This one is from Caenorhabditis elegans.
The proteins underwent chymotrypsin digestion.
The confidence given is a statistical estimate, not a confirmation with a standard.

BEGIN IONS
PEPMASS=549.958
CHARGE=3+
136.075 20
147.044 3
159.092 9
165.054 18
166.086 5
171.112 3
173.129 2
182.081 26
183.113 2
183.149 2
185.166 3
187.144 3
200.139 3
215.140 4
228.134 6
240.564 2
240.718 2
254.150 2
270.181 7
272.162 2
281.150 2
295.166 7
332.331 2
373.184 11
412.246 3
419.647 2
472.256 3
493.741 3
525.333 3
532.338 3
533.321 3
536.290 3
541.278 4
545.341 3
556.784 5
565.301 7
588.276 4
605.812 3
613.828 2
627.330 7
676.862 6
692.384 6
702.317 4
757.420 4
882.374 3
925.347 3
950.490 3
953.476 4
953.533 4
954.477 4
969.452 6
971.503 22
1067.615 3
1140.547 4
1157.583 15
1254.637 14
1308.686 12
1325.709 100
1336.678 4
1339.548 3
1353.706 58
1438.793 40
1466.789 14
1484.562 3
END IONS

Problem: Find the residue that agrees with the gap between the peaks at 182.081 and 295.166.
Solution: Observed difference: 113.085. Matching residue: leucine or isoleucine (L/I). Residue mass: 113.084.

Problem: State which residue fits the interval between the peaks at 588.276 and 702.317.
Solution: Gap of 114.041 observed, consistent with residue mass 114.043 for asparagine (N).

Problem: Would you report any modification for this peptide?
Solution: Negative.

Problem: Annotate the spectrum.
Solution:
m/z 182.08: y(1)+
m/z 295.17: y(2)+
m/z 373.18: b(3)+
m/z 588.28: b(5)+
m/z 702.32: b(6)+
m/z 971.50: b(8)+
m/z 1157.58: b(9)+
m/z 1254.64: b(10)+
m/z 1353.71: b(11)+
m/z 1466.79: b(12)+
m/z 954.48: b(8)-NH3+
m/z 1140.55: b(9)-NH3+
m/z 1336.68: b(11)-NH3+
m/z 1325.71: a(11)+
m/z 1438.79: a(12)+
m/z 200.14: int NI-CO
m/z 228.13: int NI
m/z 136.08: immonium Y
m/z 159.09: immonium W

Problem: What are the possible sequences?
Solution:
1. RTDSQNIRWPVIY (confident)

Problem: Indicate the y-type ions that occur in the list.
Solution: y1 and y2.